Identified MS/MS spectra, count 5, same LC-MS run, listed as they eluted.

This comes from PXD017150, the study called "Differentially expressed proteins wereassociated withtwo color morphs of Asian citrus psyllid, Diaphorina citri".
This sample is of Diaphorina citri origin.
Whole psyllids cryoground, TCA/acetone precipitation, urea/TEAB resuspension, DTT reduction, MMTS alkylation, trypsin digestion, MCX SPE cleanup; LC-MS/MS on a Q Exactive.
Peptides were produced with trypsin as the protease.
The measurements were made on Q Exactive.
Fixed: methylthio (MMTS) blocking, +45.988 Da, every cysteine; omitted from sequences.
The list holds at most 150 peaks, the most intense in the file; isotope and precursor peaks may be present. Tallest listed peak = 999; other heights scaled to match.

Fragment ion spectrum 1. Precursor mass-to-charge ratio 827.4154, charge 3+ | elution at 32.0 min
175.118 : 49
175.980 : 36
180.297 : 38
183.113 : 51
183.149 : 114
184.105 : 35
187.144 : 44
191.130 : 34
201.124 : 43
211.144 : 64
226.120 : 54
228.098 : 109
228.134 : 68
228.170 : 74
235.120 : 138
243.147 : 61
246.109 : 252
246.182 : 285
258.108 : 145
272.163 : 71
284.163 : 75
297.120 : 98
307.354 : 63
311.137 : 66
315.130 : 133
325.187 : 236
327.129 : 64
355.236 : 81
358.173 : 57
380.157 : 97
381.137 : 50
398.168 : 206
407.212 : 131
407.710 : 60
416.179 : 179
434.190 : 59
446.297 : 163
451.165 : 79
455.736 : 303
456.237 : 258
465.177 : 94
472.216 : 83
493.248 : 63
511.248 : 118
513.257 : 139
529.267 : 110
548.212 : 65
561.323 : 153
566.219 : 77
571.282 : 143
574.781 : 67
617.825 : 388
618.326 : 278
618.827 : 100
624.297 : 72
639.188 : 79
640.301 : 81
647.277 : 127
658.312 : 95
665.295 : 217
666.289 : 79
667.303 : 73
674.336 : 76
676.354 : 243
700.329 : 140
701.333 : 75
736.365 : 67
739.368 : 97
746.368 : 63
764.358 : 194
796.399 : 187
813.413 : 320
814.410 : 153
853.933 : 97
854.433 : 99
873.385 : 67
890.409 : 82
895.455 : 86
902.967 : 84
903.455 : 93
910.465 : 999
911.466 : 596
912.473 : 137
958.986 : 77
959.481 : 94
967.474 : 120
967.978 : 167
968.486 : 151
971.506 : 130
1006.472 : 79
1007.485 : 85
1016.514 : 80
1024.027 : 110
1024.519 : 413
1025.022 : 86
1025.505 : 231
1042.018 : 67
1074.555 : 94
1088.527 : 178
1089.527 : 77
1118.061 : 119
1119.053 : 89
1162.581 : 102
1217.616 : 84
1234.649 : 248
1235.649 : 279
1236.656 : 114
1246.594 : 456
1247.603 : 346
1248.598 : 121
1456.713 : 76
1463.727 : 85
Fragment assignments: 910.465 is y_8, 911.466 is y_8 iso1, 1246.594 is b_12, 1024.519 is y_9, 617.825 is y_11(2+), 1247.603 is b_12 iso1, 813.413 is y_7, 455.736 is y_8(2+), 246.182 is y_2, 1235.649 is y_11 iso1, 618.326 is y_11(2+) iso1, 456.237 is y_8(2+) iso1, 246.109 is b_3, 1234.649 is y_11, 676.354 is y_6, 325.187 is PLN internal, 665.295 is PHDDTV internal, 796.399 is y_14(2+), 416.179 is b_5-18, 967.978 is y_17(2+) iso1, 446.297 is y_4, 814.410 is y_7 iso1, 561.323 is y_5, 968.486 is y_17(2+) iso2, 235.120 is PH internal, 912.473 is y_8 iso2, 315.130 is b_4-18, 407.212 is y_7(2+), 1248.598 is b_12 iso2, 967.474 is y_17(2+), 1118.061 is y_20(2+), 183.149 is PL-28 internal, 1236.656 is y_11 iso2, 1024.027 is y_18(2+), 529.267 is b_6-18, 228.098 is b_3-18, 618.827 is y_11(2+) iso2, 658.312 is b_7-18, 959.481 is y_17-17(2+) iso1, 465.177 is PHDD internal, 1074.555 is y_19(2+), 1463.727 is y_13, 1007.485 is y_9-17, 902.967 is y_16(2+), 1217.616 is y_11-17, 472.216 is NKND internal, 566.219 is PHDDT internal, 958.986 is y_17-17(2+), 1456.713 is b_14, 228.170 is y_2-18, 272.163 is y_5-18(2+), 228.134 is LN internal, 327.129 is NDP internal, 211.144 is PL internal, 243.147 is NK internal, 407.710 is y_7(2+) iso1, 434.190 is b_5, 358.173 is KND internal, 183.113 is TV-18 internal, 201.124 is TV internal
Hits:
1. SASSTLEVNKNDPLNPHDDTVVK - very strong
Modifications: none
Calculated monoisotopic mass: 2479.2191 Da
Error: +2.1 ppm
Species: Diaphorina citri

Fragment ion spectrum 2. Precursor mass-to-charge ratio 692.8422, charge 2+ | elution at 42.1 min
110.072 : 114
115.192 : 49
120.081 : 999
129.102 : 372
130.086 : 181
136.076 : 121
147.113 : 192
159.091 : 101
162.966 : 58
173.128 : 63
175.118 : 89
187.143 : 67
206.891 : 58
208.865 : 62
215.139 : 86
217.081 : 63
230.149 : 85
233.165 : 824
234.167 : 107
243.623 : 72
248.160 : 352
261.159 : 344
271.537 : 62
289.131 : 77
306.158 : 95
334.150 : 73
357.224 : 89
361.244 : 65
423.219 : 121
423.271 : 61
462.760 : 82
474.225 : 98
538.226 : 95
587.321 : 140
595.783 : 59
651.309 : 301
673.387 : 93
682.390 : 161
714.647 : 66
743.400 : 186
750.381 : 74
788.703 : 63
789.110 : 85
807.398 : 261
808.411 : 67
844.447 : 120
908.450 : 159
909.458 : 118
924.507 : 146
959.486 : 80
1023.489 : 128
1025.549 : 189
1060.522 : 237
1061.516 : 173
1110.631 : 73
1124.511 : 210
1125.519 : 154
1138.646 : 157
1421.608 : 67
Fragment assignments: 120.081 is Imm-F, 233.165 is a_2, 261.159 is b_2, 651.309 is y_5, 807.398 is y_7, 1060.522 is y_10-64, 1124.511 is y_10, 743.400 is y_7-64, 1061.516 is y_10-64 iso1, 908.450 is y_8, 1125.519 is y_10 iso1, 844.447 is y_8-64, 909.458 is y_8 iso1, 234.167 is a_2 iso1, 474.225 is y_4-64, 538.226 is y_4, 175.118 is y_1, 215.139 is LT internal, 750.381 is y_6, 187.143 is LT-28 internal, 217.081 is TD internal
Hits:
1. FLTDTGVLEM(+15.99)SR - very strong
Modifications: oxidation on M10
Calculated monoisotopic mass: 1383.6704 Da
Error: -0.4 ppm
Species: Diaphorina citri
Likely interfering peptide: SLRPLDIETITK (2+, m/z 693.40): 147.113 is y_1, 248.160 is y_2, 357.224 is b_3, 361.244 is y_3, 924.507 is b_8, 1138.646 is b_10

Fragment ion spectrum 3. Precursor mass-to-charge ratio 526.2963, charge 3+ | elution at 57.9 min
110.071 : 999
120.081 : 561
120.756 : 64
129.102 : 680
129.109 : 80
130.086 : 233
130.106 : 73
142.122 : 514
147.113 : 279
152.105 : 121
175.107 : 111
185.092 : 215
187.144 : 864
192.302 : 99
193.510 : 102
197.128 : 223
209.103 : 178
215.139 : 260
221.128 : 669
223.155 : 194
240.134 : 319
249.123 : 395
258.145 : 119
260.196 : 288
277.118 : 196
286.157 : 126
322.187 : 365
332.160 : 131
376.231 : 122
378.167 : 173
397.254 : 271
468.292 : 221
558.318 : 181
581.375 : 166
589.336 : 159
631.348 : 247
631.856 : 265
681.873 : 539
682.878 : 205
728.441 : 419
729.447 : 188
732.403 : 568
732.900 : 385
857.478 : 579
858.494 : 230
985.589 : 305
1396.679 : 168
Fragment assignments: 110.071 is Imm-H, 187.144 is a_2, 129.102 is y_1-18, 221.128 is TF-28 internal, 857.478 is y_7, 732.403 is y_12(2+), 120.081 is Imm-F, 681.873 is y_11(2+), 728.441 is y_6, 249.123 is TF internal, 732.900 is y_12(2+) iso1, 322.187 is LAH internal, 240.134 is EK-18 internal, 985.589 is y_8, 260.196 is y_2, 147.113 is y_1, 397.254 is y_3, 215.139 is b_2, 631.348 is y_10(2+), 130.086 is y_1-17, 197.128 is b_2-18, 468.292 is y_4, 277.118 is FE internal, 729.447 is y_6 iso1, 209.103 is AH internal, 378.167 is TFE internal, 581.375 is y_5, 258.145 is EK internal, 130.106 is y_1-18 iso1
Hits:
1. ITTFEKEFLAHIK - very strong
Modifications: none
Calculated monoisotopic mass: 1575.8661 Da
Error: +0.6 ppm
Species: Diaphorina citri

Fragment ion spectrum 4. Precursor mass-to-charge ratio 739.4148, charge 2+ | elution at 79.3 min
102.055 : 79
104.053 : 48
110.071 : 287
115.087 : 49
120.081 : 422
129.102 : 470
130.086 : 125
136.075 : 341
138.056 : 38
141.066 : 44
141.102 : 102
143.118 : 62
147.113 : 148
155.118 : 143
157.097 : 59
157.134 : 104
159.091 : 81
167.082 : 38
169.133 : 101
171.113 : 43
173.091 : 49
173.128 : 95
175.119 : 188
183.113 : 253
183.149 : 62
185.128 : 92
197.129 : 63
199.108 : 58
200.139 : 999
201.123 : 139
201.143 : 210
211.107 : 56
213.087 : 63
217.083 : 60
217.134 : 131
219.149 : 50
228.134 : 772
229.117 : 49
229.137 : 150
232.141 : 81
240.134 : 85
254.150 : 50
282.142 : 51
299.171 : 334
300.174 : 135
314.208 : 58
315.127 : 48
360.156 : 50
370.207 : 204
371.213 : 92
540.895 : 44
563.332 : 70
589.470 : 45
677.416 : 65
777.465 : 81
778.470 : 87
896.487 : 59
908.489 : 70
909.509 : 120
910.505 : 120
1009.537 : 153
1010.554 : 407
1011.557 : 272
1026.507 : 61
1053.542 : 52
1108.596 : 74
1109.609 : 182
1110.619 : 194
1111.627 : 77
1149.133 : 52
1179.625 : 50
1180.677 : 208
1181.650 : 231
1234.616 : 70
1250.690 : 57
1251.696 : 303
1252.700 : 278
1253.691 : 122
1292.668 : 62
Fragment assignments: 200.139 is a_2, 228.134 is b_2, 120.081 is Imm-F, 299.171 is b_3, 201.143 is a_2 iso1, 370.207 is b_4, 175.119 is y_1, 1009.537 is y_9, 229.137 is b_2 iso1, 300.174 is b_3 iso1, 371.213 is b_4 iso1, 777.465 is y_7, 232.141 is y_2, 908.489 is y_8, 563.332 is y_5, 1250.690 is y_12, 211.107 is b_2-17, 282.142 is b_3-17, 104.053 is Imm-M
Hits:
1. NIAAVTMTIFALGR - very strong
Modifications: none
Calculated monoisotopic mass: 1476.8123 Da
Error: +1.9 ppm
Species: Diaphorina citri

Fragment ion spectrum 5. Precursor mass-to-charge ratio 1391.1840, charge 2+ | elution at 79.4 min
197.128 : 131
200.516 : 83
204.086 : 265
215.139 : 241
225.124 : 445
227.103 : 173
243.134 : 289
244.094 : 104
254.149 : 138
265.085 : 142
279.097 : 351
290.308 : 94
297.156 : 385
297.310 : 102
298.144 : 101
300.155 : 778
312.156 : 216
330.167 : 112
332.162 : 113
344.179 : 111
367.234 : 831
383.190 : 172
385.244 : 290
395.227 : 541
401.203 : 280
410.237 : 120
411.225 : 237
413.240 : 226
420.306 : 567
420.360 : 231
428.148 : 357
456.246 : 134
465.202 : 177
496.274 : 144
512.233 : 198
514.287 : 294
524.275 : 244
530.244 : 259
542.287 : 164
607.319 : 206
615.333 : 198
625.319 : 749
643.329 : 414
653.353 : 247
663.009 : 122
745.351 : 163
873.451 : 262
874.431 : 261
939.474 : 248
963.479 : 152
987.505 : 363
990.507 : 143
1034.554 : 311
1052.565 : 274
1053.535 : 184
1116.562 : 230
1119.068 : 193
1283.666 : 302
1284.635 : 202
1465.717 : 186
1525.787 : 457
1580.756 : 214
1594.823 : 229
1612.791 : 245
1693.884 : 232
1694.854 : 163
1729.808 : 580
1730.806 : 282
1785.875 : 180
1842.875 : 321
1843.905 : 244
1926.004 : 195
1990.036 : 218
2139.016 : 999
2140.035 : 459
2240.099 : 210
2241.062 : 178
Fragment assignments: 2139.016 is y_19, 300.155 is b_3, 625.319 is b_6-18, 1729.808 is y_15, 395.227 is b_4-18, 2140.035 is y_19 iso1, 225.124 is b_2-18, 643.329 is b_6, 297.156 is PAQ internal, 428.148 is y_3, 279.097 is YD internal, 1842.875 is y_16, 1034.554 is b_10-18, 514.287 is a_5, 385.244 is a_4, 243.134 is b_2, 1730.806 is y_15 iso1, 401.203 is GIET internal, 1052.565 is b_10, 939.474 is b_9, 653.353 is PELALE internal, 1612.791 is b_15, 524.275 is b_5-18, 215.139 is a_2, 411.225 is PELA internal, 1594.823 is b_15-18, 413.240 is b_4, 312.156 is LES-18 internal, 2240.099 is y_20, 615.333 is a_6, 1926.004 is b_18, 1119.068 is b_21-18(2+), 227.103 is PE internal, 542.287 is b_5, 963.479 is b_18(2+), 265.085 is y_2, 410.237 is PAQL internal, 330.167 is LES internal, 344.179 is IET internal
Hits:
1. ELGIETPAQLGYDKPELALESVYDM - strong
Modifications: none
Calculated monoisotopic mass: 2780.3466 Da
Error: +2.5 ppm
Species: Diaphorina citri